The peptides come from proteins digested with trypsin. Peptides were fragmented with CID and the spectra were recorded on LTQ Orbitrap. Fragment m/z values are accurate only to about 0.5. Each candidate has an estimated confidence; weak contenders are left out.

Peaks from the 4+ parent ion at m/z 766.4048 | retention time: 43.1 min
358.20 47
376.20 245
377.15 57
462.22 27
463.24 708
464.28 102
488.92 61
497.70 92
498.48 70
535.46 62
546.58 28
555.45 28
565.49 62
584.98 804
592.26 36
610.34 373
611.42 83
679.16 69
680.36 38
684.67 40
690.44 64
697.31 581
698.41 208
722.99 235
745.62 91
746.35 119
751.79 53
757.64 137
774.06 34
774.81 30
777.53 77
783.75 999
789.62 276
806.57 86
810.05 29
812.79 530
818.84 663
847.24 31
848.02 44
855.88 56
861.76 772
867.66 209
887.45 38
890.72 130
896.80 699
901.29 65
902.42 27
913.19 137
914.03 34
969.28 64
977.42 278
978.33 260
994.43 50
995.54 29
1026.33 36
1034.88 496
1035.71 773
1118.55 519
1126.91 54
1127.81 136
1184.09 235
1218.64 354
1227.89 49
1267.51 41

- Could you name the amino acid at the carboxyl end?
  K, that is, lysine.

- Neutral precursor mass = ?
  Applying (m/z − 1.00728) × 4 yields 3061.590 Da.

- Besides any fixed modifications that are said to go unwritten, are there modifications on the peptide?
  Yes, specifically a TMT 6/10/11-plex tag on the N-terminus, a TMT 6/10/11-plex tag on K2 and a TMT 6/10/11-plex tag on K21.

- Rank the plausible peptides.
  #1 [+229.1629]-QK[+229.1629]PQEVPQENGMEDPSISFSK[+229.1629]	firm

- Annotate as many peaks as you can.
  376.20 y1
377.15 y1 M+1
463.24 y2
464.28 y2 M+1
497.70 y7++
535.46 b5++
584.98 b6++
592.26 y3-H2O
610.34 y3
611.42 y3 M+1
697.31 y4
818.84 b10++
913.19 b12++
977.42 b13++
994.43 y7
995.54 y7 M+1
1034.88 b14++
1126.91 b16++
1184.09 b17++

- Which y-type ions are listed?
  y1, y2, y3, y4 and y7.